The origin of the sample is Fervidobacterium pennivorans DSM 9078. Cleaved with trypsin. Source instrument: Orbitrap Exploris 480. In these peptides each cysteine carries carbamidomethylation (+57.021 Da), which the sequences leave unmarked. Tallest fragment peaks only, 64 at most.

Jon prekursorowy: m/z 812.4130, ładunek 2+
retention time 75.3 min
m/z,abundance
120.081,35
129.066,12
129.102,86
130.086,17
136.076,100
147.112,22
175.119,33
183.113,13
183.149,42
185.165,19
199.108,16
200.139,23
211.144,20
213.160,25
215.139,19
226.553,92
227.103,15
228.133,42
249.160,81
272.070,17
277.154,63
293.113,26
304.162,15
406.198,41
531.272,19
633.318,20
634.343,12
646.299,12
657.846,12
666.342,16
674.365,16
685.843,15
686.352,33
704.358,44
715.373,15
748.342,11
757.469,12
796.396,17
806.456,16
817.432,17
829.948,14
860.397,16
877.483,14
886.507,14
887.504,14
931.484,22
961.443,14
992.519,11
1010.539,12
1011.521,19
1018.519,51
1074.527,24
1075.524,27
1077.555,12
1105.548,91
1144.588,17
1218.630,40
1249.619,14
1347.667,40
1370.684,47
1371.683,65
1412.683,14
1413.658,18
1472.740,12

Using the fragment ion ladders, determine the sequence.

From precursor m/z 812.4130 and charge 2+, the neutral mass comes to 1622.811 Da.

The y series goes from the C-terminus, and its starting value is water plus a proton (19.018):
y1 175.119: +156.101 = R
y2 304.162: +129.043 = E
y? 633.318: +329.156 = residues not identified by this step
y? 704.358: +71.040 = A
y? 817.432: +113.074 = L/I
y? 931.484: +114.052 = N
y? 1018.519: +87.035 = S
y? 1105.548: +87.029 = S
y? 1218.630: +113.082 = L/I
y? 1347.667: +129.037 = E
Intact peptide (MH+) less the final y ion: 276.15 = a gap that may be L/I + Y (this step gives no order)

Start at 1.007 (a proton) and follow the b series from the N-terminus:
b2 277.154: +276.147 = a gap that may be L/I + Y (this step gives no order)
b3 406.198: +129.044 = E

Partial sequence: <276.147>ELSSNLA<329.156>ER. Any L could be I.

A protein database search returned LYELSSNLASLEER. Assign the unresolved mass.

The gap of 276.147 is LY, calculated 276.147.
The gap of 329.156 is SLE, calculated 329.159.
Total: 1622.815 Da calculated, 1622.811 Da from the precursor.

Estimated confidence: 0.99
Peak assignments:
imm. Y: 136.076
y1+: 175.119
a2+: 249.160
b2+: 277.154
y2+: 304.162
b3+: 406.198
y5+: 633.318
y6-H2O+: 686.352
y6+: 704.358
y7+: 817.432
y8+: 931.484
y9+: 1018.519
y10+: 1105.548
y11+: 1218.630
y12+: 1347.667